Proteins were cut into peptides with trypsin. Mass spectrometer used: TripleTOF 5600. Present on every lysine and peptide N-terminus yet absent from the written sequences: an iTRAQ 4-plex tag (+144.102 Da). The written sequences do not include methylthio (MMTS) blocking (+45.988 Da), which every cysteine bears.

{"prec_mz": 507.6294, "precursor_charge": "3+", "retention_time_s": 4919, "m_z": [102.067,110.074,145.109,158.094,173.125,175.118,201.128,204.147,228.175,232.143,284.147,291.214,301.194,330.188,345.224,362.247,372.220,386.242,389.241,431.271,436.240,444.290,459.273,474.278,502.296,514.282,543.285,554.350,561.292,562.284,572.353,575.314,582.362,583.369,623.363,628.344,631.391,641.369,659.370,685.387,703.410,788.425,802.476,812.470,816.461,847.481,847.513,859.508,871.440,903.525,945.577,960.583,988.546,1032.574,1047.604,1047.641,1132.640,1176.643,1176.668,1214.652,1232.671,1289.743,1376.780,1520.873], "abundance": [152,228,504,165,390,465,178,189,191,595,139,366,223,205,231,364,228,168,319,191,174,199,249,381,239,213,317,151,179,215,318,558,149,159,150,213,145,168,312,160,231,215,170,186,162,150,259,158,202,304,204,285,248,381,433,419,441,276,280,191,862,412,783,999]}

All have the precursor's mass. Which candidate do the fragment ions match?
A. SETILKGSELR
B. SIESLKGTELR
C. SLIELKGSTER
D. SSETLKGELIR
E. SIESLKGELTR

SIESLKGELTR, listed as E. Matches among the b and y ions: 6 for A, 11 for B, 5 for C, 3 for D and 13 for E.

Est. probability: 99%
What each peak is: 145.109: tag ion, 158.094: y1-NH3+, 175.118: y1+, 204.147: a1+, 232.143: b1+, 345.224: b2+, 372.220: y3-NH3+, 389.241: y3+, 502.296: b7++, 543.285: b4-H2O+, 561.292: b4+, 572.353: int. LKGE, 575.314: y5+, 623.363: b9++, 847.513: y6+, 960.583: y7+, 1047.641: y8+, 1132.640: b8+, 1176.668: y9+, 1289.743: y10+, 1520.873: p+